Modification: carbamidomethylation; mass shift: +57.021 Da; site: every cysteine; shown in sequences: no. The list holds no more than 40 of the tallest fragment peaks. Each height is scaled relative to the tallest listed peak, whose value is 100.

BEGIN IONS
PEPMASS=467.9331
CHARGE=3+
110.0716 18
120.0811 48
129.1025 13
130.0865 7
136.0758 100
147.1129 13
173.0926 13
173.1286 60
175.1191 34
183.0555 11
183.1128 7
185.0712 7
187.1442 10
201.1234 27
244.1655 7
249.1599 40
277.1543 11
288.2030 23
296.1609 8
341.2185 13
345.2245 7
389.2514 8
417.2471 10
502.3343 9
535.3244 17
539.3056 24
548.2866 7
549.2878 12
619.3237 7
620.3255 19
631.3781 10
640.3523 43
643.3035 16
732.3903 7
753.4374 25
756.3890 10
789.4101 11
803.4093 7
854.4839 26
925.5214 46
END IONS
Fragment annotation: H immonium 110.0716, Y immonium 136.0758, internal AT 173.0926, internal TV-CO 173.1286, y1 175.1191, internal TV-H2O 183.1128, internal TV 201.1234, a2 249.1599, b2 277.1543, y3 345.2245, y5 539.3056, y6 640.3523, y7 753.4374, y8 854.4839, y9 925.5214
Possible peptides: {"LYTVATLTGHAVR": "99%"}
Calculated monoisotopic mass: 1400.7776 Da
Precursor mass error: -0.1 ppm
Matched intensity: 61%

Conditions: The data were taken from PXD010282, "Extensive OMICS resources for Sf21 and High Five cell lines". The study covers Spodoptera frugiperda and Trichoplusia ni. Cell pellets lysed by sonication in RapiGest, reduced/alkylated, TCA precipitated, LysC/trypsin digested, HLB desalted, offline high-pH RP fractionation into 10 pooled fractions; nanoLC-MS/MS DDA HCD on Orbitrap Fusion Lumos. Sample conditions: strain: Sf21; material: cells; extract: tryptic peptides, high pH reversed-phase prefractionated; method: MaxQuant Andromeda peak list, HCD FTMS. The sample was digested using trypsin. Charge deconvolution was applied to those fragments whose charge was readable.